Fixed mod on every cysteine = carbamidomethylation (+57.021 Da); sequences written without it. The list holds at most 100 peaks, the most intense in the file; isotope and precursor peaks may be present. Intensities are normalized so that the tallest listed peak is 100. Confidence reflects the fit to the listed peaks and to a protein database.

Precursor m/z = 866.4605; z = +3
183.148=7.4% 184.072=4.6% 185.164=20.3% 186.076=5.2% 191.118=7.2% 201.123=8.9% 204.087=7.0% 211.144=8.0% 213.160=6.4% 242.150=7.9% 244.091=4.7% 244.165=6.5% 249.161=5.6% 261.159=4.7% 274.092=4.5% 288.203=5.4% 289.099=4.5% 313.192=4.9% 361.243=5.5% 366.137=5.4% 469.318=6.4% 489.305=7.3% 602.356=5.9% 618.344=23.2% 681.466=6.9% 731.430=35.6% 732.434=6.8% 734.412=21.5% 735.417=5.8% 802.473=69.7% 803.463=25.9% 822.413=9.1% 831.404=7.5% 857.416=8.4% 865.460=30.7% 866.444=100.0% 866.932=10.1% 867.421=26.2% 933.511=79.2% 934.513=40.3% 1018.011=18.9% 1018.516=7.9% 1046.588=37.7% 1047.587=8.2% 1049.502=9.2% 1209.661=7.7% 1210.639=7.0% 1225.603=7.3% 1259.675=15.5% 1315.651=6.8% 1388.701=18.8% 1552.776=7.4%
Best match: LVKVQLSNDFDEYIMAIEQTIK (fairly high)
Formula: C117H189N27O37S
Intensity explained: 50%
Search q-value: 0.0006
Source protein: Complement C3 (C3, P01024)
Species: Homo sapiens
Matched peaks:
* 185.16 = a2+
* 201.12 = internal LS
* 213.16 = b2+
* 242.15 = internal QL
* 361.24 = y3+
* 489.31 = y4+
* 618.34 = y5+
* 681.47 = b6+
* 731.43 = y6+
* 732.43 = y6+ isotope
* 802.47 = y7+
* 933.51 = y8+
* 934.51 = y8+ isotope
* 1046.59 = y9+
* 1047.59 = y9+ isotope
* 1209.66 = y10+
* 1259.68 = b11+
* 1388.70 = b12+

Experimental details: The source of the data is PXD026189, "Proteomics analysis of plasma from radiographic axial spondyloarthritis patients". The sample under study is from Homo sapiens. Sample conditions: material: depleted plasma; time: baseline; treatment: none (pre-treatment); clinical group: axial spondyloarthritis, responder. Digestion was done with trypsin. The peptides were measured on Q Exactive HF.